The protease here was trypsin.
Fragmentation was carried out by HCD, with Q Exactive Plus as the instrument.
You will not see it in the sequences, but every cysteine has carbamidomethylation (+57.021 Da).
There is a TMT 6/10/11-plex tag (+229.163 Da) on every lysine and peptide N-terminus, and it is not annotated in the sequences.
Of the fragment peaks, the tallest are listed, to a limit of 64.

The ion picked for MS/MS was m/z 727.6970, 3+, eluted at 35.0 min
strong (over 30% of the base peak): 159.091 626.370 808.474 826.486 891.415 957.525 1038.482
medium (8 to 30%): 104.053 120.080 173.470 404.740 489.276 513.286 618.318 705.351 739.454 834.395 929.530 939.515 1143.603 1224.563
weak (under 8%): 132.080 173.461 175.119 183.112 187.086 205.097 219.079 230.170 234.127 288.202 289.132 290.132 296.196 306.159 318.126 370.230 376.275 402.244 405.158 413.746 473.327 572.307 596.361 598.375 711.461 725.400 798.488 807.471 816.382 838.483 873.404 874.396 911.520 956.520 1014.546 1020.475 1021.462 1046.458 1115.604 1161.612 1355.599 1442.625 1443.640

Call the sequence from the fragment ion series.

Since the precursor at m/z 727.6970 has charge 3+, its neutral mass is 2180.069 Da.

The y ions, taken from the C-terminus, build up from water plus a proton (19.018):
y1 175.119: +156.101 = R
y2 288.202: +113.083 = L/I
y3 402.244: +114.042 = N
y4 489.276: +87.032 = S
y5 618.318: +129.042 = E
y6 705.351: +87.033 = S
y7 834.395: +129.044 = E
y8 891.415: +57.020 = G
y9 1038.482: +147.067 = F
y10 1224.563: +186.081 = W
y11 1355.599: +131.036 = M
y12 1442.625: +87.026 = S
Going from the last y ion to the whole peptide (MH+): 738.45 = a gap (residues unknown)

For the b series, read from the N-terminus and start from a proton (1.007):
b ion 513.286: +512.279 = a mass that would fit P + W, after taking off the terminal +229.16
b ion 626.370: +113.084 = L/I
b ion 739.454: +113.084 = L/I
b ion 826.486: +87.032 = S
b ion 957.525: +131.039 = M
b ion 1143.603: +186.078 = W

Sequence with mass gaps: [512.279 Da]LLSMWFGESESNLR. L is written for L/I.

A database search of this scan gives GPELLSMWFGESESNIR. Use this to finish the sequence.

The gap of 512.279 is [+229.1629]-GPE, calculated 512.280.
Whole peptide: calculated 2180.077 Da, measured 2180.069.

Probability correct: 99%
Peak labels: 175.119 (y1); 288.202 (y2); 402.244 (y3); 489.276 (y4); 618.318 (y5); 705.351 (y6); 834.395 (y7); 891.415 (y8); 1038.482 (y9); 1224.563 (y10); 1355.599 (y11); 1442.625 (y12); 513.286 (b3); 626.370 (b4); 739.454 (b5); 826.486 (b6); 957.525 (b7); 1143.603 (b8); 816.382 (y7-18); 873.404 (y8-18); 874.396 (y8-17); 1020.475 (y9-18); 1021.462 (y9-17); 808.474 (b6-18); 939.515 (b7-18); 598.375 (a4); 711.461 (a5); 798.488 (a6); 929.530 (a7); 1115.604 (a8); 205.097 (internal-FG); 219.079 (internal-SM); 290.132 (internal-MW-28); 318.126 (internal-MW); 405.158 (internal-SMW); 104.053 (imm(M)); 120.080 (imm(F)); 159.091 (imm(W)); 230.170 (tag ion); 1443.640 (y12 iso1)